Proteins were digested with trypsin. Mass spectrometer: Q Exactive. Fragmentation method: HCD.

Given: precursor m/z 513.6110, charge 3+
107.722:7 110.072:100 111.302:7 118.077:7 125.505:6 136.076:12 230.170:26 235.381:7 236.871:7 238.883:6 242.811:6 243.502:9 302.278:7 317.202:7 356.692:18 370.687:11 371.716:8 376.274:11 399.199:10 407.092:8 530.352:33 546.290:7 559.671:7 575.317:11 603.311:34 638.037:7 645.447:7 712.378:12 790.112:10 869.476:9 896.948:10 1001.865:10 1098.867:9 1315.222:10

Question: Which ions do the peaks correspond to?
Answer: 110.072 imm. H | 230.170 whole tag | 370.687 b6++ | 371.716 y5++ | 376.274 y1 | 399.199 b7++ | 530.352 y3 | 546.290 b4 | 575.317 a5 | 603.311 b5

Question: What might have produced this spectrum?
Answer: [TMT6plex]-GMAGGHGPDGPK[TMT6plex]
Confidence in the match: 99%

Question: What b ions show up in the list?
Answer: b4, b5, b6 and b7.

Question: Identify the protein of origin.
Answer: Collagen type V alpha 2 chain (COL5A2, G1T8L2), residues 735 to 746.

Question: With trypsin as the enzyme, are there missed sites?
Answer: No site was missed.

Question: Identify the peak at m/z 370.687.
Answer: The peak at m/z 370.687 is b6++: the first 6 residues (GMAGGH), charge 2+.